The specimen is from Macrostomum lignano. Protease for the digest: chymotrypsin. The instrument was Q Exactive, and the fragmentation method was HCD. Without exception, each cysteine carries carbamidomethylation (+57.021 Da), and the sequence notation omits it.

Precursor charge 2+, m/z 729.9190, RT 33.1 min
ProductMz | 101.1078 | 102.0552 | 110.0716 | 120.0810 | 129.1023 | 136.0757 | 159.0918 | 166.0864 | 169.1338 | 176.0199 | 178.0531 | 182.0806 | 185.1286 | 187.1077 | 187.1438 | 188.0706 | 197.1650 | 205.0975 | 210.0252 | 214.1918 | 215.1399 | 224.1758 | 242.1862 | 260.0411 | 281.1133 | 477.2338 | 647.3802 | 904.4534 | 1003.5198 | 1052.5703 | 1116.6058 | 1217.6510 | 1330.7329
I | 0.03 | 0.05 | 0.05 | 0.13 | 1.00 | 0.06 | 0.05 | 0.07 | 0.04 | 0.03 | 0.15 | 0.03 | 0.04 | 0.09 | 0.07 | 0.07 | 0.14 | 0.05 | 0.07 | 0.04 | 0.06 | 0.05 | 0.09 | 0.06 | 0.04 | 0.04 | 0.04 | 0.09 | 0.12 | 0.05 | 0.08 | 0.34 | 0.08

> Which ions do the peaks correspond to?
y1 +F 166.09; y2 +D 281.11; y4 +PV 477.23; y8 904.45; y9 +V 1003.52; y10 +I 1116.61; y11 +T 1217.65; y12 +I 1330.73; b2 +KI 242.19; b12(2+) 647.38; b2-18 224.18; a1 101.11; a2 214.19; imm(F) 120.08

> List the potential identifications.
KITIVSRPSPVDF [very high]

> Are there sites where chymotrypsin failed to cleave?
Missed cleavages: none.

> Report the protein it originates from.
VWFD domain-containing protein (BOX15_Mlig008746g5, A0A267G4B8), residues 1428 to 1440; it is shared, with other genes numbering 2.

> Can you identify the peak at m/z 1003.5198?
m/z 1003.5198 is assigned as y9, that is, the last 9 residues (VSRPSPVDF), charge 1+.